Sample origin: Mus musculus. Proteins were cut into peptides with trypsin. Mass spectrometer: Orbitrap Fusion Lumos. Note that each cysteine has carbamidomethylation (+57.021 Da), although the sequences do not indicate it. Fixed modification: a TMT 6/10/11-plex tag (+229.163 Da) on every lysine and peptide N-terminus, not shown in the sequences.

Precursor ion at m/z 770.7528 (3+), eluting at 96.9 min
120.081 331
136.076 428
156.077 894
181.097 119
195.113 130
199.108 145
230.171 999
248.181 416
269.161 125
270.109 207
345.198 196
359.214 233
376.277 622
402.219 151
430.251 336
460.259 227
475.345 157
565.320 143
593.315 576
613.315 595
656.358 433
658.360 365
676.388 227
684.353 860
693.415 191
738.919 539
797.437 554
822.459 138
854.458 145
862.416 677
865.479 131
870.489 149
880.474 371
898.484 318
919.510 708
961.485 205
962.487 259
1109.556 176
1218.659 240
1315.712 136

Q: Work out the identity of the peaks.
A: 376.277 = y1 +K, 475.345 = y2 +V, 693.415 = y3 +W[+31.9898], 822.459 = y4 +E, 919.510 = y5 +P, 460.259 = y5 2+, 1218.659 = y8 +PTT, 1315.712 = y9 +P, 658.360 = y9 2+, 345.198 = b1 +D, 402.219 = b2 +G, 613.315 = b4 +PN, 684.353 = b5 +A, 797.437 = b6 +L, 898.484 = b7 +T, 676.388 = y3-NH3, 880.474 = b7-H2O, 656.358 = a5, 870.489 = a7, 181.097 = TP-H2O internal, 195.113 = PP internal, 199.108 = TP internal, 230.171 = whole tag

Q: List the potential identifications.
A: DGPNALTPPPTTPEW[+31.9898]VK
Chance of being right: 0.90